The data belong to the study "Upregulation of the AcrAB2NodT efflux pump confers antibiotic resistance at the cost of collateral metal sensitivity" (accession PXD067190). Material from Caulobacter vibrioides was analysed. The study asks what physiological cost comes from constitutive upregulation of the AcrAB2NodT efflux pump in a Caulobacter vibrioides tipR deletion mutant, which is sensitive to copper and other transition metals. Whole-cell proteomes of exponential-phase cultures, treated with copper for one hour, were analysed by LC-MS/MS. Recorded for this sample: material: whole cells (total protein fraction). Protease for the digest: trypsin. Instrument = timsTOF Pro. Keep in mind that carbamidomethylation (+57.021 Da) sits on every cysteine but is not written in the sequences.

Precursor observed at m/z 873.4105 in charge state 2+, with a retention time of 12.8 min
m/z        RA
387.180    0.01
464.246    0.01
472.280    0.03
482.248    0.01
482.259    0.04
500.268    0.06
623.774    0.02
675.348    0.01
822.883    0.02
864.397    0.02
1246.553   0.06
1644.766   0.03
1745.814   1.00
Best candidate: TPSTIPEESETGVEGGR
Estimated probability: 90%
Other possibilities: none
PTMs: none
Calculated monoisotopic mass: 1744.8115 Da
Precursor mass error: -2.9 ppm
Intensity explained: 96%
Backbone bonds with an ion: 4 of 16
Protein match: Transcriptional regulator, LacI family (CC_1489, Q9A875)
Taxon: Caulobacter vibrioides
Stretches of unproven order: P2-T4, P6-E10, T11-R17
Fragment ions: {"b4": 387.180, "b5-H2O": 482.259, "b5": 500.268, "y12(2+)": 623.774, "y7": 675.348, "y16(2+)": 822.883, "p-H2O(2+)": 864.397, "y12": 1246.553, "y16": 1644.766, "p": 1745.814}